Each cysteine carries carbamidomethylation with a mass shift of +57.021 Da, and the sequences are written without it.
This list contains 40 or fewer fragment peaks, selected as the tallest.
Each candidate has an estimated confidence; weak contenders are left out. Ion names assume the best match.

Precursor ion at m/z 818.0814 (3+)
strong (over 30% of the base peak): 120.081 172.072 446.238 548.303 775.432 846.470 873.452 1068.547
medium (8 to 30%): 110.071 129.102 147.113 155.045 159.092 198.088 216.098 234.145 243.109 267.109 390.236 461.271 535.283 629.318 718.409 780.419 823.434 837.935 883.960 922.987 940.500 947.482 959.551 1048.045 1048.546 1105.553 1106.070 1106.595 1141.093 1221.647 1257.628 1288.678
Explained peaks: 147.113 -> y1, 234.145 -> y2, 390.236 -> y4, 461.271 -> y5, 548.303 -> y6, 718.409 -> y8, 775.432 -> y9, 846.470 -> y10, 959.551 -> y11, 1221.647 -> y13, 883.960 -> y18(2+), 940.500 -> y19(2+), 1048.045 -> y21(2+), 1105.553 -> y22(2+), 172.072 -> b2, 243.109 -> b3, 129.102 -> y1-H2O, 155.045 -> b2-NH3, 198.088 -> SQ-H2O internal, 216.098 -> SQ internal, 120.081 -> imm. F, 1048.546 -> y21(2+)+i
First choice: GNADSQLMNTAKDFLAGGISAGVSK (90%)
PTMs: none; Chemical formula: C103H170N30O37S; Calculated mass: 2451.2064 Da; Precursor error: +6.5 ppm; Matched intensity: 59%; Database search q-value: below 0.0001; Protein match: ADP/ATP translocase (TGME49_249900, A0A125YLS6); Organism: Toxoplasma gondii

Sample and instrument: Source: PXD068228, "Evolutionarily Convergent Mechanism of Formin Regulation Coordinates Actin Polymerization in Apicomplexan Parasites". Sample: Toxoplasma gondii ME49. Protease used: trypsin. Spectrometer: Orbitrap Eclipse.